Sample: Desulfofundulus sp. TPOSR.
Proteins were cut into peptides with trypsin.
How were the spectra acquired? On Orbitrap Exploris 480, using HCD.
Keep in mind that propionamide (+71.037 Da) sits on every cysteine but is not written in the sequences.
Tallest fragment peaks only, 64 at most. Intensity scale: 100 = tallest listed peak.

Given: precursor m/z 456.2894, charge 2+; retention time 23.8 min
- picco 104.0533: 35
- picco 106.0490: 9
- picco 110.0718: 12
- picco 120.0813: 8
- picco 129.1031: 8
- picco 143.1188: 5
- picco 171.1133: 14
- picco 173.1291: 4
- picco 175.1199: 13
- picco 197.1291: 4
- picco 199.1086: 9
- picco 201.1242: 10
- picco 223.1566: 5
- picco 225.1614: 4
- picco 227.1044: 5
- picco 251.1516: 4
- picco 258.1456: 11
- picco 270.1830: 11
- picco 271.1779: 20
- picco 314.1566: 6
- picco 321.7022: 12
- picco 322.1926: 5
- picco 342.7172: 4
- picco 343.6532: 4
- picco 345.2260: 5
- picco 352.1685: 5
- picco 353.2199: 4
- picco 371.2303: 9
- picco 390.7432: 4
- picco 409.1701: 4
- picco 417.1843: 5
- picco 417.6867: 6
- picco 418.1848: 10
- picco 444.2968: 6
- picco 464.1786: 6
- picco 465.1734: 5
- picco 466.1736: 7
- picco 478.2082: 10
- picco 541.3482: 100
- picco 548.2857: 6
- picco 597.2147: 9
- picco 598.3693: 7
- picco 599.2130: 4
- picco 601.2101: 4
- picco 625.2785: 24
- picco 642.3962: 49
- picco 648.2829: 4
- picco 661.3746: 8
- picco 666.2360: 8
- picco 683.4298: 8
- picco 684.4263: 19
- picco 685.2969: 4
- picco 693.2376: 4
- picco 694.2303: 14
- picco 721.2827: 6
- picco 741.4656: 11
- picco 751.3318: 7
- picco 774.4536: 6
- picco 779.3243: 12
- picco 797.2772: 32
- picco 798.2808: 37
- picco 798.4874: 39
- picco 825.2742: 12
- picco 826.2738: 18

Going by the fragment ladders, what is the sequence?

The precursor at m/z 456.2894, charge 2+, has a neutral mass of 910.564 Da.

y ions read from the C-terminal end; the starting point is water plus a proton (19.018):
y1 175.1199: +156.1021 = R
y3 345.2260: +170.1061 = possibly A + V, or G + L/I (order not shown)
y4 444.2968: +99.0708 = V
y5 541.3482: +97.0514 = P
y6 642.3962: +101.0480 = T
y7 741.4656: +99.0694 = V
y8 798.4874: +57.0218 = G
Beyond the last y ion, up to the whole peptide (MH+): 113.08 = L/I

With a proton (1.007) as the starting point, the b ladder from the N-terminus reads:
b2 171.1133: +170.1060 = possibly A + V, or G + L/I (order not shown)
b3 270.1830: +99.0697 = V
b4 371.2303: +101.0473 = T

These singly charged ions give only part of the sequence: LGVTPV[170.1061]R. Read L as L or I.

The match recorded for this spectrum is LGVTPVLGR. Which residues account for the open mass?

The gap of 170.1061 is LG, calculated 170.106.
Calculated mass 910.560 Da; observed 910.564 Da.

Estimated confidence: 99%
Assigned peaks: 175.1199 y1; 345.2260 y3; 444.2968 y4; 541.3482 y5; 271.1779 y5 2+; 642.3962 y6; 321.7022 y6 2+; 741.4656 y7; 798.4874 y8; 171.1133 b2; 270.1830 b3; 371.2303 b4; 390.7432 y8-H2O 2+; 353.2199 b4-H2O; 143.1188 a2; 173.1291 int(VT-CO); 197.1291 int(PV); 199.1086 int(TP); 201.1242 int(VT); 258.1456 int(GVT)